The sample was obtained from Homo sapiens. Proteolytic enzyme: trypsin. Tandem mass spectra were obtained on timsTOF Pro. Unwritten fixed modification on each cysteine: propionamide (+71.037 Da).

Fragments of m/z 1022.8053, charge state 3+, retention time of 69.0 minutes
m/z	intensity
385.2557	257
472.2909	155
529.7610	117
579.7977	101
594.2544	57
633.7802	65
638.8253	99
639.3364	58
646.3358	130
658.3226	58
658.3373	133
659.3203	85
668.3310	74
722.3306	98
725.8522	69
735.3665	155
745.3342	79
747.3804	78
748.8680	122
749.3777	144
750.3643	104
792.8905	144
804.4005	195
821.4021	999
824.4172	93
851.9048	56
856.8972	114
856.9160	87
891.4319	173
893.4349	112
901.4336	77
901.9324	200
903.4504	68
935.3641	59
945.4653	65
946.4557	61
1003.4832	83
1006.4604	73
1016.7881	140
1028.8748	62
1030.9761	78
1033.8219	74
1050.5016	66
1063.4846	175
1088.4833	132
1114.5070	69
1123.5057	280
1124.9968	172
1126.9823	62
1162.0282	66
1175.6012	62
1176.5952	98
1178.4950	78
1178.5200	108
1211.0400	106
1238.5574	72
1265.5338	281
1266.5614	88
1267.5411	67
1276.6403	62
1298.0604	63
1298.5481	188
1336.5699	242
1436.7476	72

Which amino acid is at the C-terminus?
Arginine (R)

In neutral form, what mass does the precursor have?
3065.394 Da. Working: subtract the proton mass 1.00728 from the m/z, then multiply by 3.

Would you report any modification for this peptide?
No, nothing to report.

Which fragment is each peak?
385.26 y3, 472.29 y4, 646.34 y5, 747.38 y6, 804.40 y7, 891.43 y8, 1006.46 y9, 1063.48 y10, 1178.52 y11, 1265.53 y12, 1336.57 y13, 1123.51 y22(2+), 722.33 b6, 821.40 b7, 1175.60 b11, 1276.64 b12, 638.83 b12(2+), 748.87 b14(2+), 901.43 b17(2+), 1030.98 b20(2+), 1088.48 b21(2+), 1211.04 b24(2+), 1298.06 b25(2+), 1114.51 y22-H2O(2+), 529.76 b10-H2O(2+), 658.34 b13-H2O(2+), 856.92 b16-H2O(2+), 1016.79 parent-H2O(3+)

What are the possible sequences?
KYSDVEVPASVTGYSFASDGDSGTCSPLR - near certain, 99%

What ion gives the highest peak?
m/z 821.4021 represents b7, namely the first 7 residues (KYSDVEV), charge 1+.

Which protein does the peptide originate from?
Alpha-adducin (ADD1, P35611), residues 406 to 434.

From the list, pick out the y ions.
y3, y4, y5, y6, y7, y8, y9, y10, y11, y12, y13 and y22.

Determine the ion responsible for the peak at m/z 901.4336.
mz=901.4336; ion=b17(2+); description=the first 17 residues (KYSDVEVPASVTGYSFA), charge 2+